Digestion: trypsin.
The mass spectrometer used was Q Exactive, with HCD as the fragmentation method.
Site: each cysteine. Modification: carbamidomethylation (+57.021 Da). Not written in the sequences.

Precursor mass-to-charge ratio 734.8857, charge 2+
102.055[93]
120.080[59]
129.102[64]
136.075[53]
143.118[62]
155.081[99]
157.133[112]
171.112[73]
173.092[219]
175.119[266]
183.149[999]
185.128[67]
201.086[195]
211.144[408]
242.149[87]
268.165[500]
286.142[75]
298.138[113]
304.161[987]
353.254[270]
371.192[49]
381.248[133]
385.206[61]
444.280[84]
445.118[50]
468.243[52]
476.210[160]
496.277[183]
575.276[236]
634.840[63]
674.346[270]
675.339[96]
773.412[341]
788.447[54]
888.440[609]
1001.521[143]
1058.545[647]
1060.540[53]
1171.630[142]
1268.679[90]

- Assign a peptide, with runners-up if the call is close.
  AEPLGIDVVVGDER [0.99]

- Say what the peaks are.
  imm. E = 102.055, LG-CO internal = 143.118, LG internal = 171.112, a2 = 173.092, y1 = 175.119, PL-CO internal = 183.149, b2 = 201.086, PL internal = 211.144, PLG internal = 268.165, b3 = 298.138, y2 = 304.161, VVGD internal = 371.192, PLGI internal = 381.248, GIDV internal = 385.206, b5 = 468.243, y4 = 476.210, PLGID internal = 496.277, y5 = 575.276, y12²⁺ = 634.840, y6 = 674.346, y7 = 773.412, y8 = 888.440, y9 = 1001.521, y10 = 1058.545, y11 = 1171.630, y12 = 1268.679

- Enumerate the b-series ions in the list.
  b2, b3 and b5.